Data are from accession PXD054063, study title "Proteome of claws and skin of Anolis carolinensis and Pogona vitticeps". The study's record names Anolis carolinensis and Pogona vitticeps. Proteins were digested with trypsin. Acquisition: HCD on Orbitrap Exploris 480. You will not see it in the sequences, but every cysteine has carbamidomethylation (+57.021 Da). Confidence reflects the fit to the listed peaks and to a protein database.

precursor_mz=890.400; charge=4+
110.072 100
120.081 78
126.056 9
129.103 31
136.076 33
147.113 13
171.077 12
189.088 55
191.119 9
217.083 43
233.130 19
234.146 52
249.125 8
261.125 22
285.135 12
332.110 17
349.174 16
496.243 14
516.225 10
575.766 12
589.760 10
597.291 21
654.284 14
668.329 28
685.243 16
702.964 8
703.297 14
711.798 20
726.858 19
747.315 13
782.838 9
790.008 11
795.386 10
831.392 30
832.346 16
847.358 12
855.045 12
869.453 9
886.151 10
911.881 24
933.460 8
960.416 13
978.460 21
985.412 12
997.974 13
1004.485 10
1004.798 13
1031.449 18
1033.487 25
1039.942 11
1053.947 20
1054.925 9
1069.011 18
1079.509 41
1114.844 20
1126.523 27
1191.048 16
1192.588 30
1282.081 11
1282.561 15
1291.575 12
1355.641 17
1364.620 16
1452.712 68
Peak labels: 147.113 [y_1], 234.146 [y_2], 349.174 [y_3], 496.243 [y_4], 597.291 [y_5], 668.329 [y_6], 831.392 [y_7], 978.460 [y_8], 1079.509 [y_9], 1192.588 [y_10], 1355.641 [y_11], 1452.712 [y_12], 726.858 [y_12^2], 795.386 [y_13^2], 997.974 [y_16^2], 1033.487 [y_17^2], 1069.011 [y_18^2], 1126.523 [y_19^2], 1191.048 [y_20^2], 1004.485 [y_25^3], 1114.844 [y_28^3], 217.083 [b_2], 332.110 [b_3], 685.243 [b_6], 960.416 [b_8], 1031.449 [b_9], 516.225 [b_9^2], 589.760 [b_10^2], 654.284 [b_11^2], 711.798 [b_12^2], 747.315 [b_13^2], 782.838 [b_14^2], 847.358 [b_15^2], 911.881 [b_16^2], 985.412 [b_17^2], 1053.947 [b_18^2], 702.964 [b_18^3], 1364.620 [b_23^2], 129.103 [y_1-H2O], 1291.575 [y_22-NH3^2], 1282.081 [b_22-H2O^2], 1282.561 [b_22-NH3^2], 189.088 [a_2], 886.151 [parent-NH3^4], 233.130 [int. PY-CO], 249.125 [int. TF], 261.125 [int. PY], 285.135 [int. HF], 110.072 [imm. H], 120.081 [imm. F], 136.076 [imm. Y], 703.297 [b_18^3 isotope]
Plausible peptides:
1) SEDSEHFKAFEDAAEEFHPYITFYATFDSK, probability 99%
Monoisotopic mass: 3557.5576 Da
Backbone bonds with an ion: 26 of 29
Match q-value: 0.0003